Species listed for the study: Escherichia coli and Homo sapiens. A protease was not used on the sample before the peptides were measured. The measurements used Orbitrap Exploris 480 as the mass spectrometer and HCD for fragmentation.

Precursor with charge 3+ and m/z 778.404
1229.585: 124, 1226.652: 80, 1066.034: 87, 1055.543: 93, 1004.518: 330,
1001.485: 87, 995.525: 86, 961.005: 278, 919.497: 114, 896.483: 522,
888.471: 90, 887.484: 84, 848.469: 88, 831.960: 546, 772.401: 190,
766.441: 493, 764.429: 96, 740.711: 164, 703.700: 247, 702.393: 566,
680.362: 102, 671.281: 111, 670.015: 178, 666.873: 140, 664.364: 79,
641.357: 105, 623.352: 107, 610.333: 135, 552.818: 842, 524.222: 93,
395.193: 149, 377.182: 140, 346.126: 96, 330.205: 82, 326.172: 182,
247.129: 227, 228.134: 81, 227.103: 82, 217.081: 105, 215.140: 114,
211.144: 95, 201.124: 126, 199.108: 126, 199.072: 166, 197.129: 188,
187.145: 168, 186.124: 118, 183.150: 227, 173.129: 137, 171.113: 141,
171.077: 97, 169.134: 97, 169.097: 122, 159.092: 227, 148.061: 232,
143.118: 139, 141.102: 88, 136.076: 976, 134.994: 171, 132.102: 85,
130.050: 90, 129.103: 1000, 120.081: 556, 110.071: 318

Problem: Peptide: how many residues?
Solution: It contains 20 residues.

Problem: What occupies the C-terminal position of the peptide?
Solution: Leucine or isoleucine (L/I).

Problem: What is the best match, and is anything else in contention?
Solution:
* [-17.0265]-QLTSEEMKAIDGLNRNVRYL: 99%

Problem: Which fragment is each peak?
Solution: 132.102 (y1); 136.076 (immonium Y); 143.118 (internal-GL-CO); 171.113 (internal-GL); 187.145 (internal-LT-CO); 197.129 (a2); 199.072 (internal-SE-H2O); 215.140 (internal-LT); 217.081 (internal-SE); 228.134 (internal-LN); 326.172 (b3); 346.126 (internal-SEE); 395.193 (b4-H2O); 552.818 (y9++); 610.333 (y10++); 666.873 (y11++); 670.015 (y17+++); 702.393 (y12++); 703.700 (y18+++); 766.441 (y13++); 772.401 (prec-H2O+++); 831.960 (y14++); 887.484 (y15-H2O++); 896.483 (y15++); 961.005 (y16++); 1004.518 (y17++); 1229.585 (b11)